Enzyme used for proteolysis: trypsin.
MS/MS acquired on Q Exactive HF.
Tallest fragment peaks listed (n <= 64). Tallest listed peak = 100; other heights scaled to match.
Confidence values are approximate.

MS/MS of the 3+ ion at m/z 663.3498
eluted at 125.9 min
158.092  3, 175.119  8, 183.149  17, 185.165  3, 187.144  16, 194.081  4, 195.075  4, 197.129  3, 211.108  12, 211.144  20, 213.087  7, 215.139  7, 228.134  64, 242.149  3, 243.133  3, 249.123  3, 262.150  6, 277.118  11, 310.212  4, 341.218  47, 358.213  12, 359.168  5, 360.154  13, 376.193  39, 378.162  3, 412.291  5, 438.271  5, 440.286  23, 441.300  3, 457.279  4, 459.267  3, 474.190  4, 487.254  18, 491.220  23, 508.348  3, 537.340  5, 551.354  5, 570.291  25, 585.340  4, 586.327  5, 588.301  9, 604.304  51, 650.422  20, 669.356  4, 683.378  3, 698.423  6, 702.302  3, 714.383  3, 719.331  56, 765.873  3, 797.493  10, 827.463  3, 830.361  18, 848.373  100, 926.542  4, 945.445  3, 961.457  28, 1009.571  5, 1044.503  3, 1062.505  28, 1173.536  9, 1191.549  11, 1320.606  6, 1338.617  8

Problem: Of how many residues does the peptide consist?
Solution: It contains 17 residues.

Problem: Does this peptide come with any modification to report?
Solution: Modifications to report: none.

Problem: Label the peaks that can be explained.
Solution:
158.092	y1-NH3
175.119	y1
183.149	int(PL-CO)
187.144	int(TI-CO)
197.129	int(VP)
211.108	b2-NH3
211.144	int(PL)
215.139	int(TI)
228.134	b2
242.149	int(QI)
243.133	int(IE)
249.123	int(FE-CO)
262.150	y2
277.118	int(FE)
310.212	int(IVP)
341.218	b3
358.213	int(PLF)
359.168	y3-NH3
376.193	y3
412.291	a4
438.271	int(QIVP)
440.286	b4
457.279	int(VPLF)
474.190	y4-NH3
487.254	int(PLFE)
491.220	y4
537.340	b5
588.301	int(PLFET)
604.304	y5
650.422	b6
702.302	y6-NH3
719.331	y6
765.873	y13-H2O++
797.493	b7
830.361	y7-H2O
848.373	y7
926.542	b8
961.457	y8
1009.571	b9-H2O
1044.503	y9-H2O
1062.505	y9
1173.536	y10-H2O
1191.549	y10
1320.606	y11-H2O
1338.617	y11

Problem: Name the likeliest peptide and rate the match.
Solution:
* VQIVPLFETIEDLDNSR | 0.99

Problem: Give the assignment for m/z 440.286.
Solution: m/z 440.286 is labelled b4, which refers to the first 4 residues (VQIV), charge 1+.

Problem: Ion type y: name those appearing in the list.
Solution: y1, y2, y3, y4, y5, y6, y7, y8, y9, y10 and y11.

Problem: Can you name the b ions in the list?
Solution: b2, b3, b4, b5, b6, b7 and b8.

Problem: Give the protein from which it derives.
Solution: Phosphoenolpyruvate carboxylase (ppc, Q8DV10), residues 520 to 536.